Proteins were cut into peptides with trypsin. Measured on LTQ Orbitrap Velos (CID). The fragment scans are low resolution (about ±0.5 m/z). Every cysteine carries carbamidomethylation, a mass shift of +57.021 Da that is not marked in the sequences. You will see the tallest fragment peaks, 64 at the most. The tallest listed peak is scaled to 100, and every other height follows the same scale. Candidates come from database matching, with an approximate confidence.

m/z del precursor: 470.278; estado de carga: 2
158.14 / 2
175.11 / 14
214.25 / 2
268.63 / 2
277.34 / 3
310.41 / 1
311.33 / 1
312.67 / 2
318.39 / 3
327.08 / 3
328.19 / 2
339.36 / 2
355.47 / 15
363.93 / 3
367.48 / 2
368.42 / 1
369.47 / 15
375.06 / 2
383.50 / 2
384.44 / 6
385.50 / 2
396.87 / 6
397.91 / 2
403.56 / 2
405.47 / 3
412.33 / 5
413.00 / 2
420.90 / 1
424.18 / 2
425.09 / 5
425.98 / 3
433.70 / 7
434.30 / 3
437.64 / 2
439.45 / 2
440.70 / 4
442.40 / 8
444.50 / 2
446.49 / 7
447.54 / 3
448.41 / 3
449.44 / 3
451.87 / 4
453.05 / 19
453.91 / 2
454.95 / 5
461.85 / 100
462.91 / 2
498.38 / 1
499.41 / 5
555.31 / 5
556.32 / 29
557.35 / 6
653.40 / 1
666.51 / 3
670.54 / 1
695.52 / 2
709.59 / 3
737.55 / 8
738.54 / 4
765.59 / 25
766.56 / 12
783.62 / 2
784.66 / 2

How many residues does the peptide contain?
Residues: 9.

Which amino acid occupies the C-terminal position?
Arginine, R.

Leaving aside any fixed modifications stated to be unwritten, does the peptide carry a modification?
Yes. The peptide carries the following: methylation on R3.

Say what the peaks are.
y1 at 175.11; b2 at 214.25; b3 at 384.44; y4 at 442.40; y5 at 499.41; b6 at 555.31; y6 at 556.32; y6 isotope at 557.35; y7-NH3 at 709.59; b8 at 765.59; b8 isotope at 766.56

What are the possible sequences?
VNR[Methyl]GGGPIR (confident)

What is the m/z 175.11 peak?
At m/z 175.11 the ion is y1, which denotes the last residue (R), charge 1+.

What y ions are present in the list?
y1, y4, y5 and y6.

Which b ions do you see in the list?
b2, b3, b6 and b8.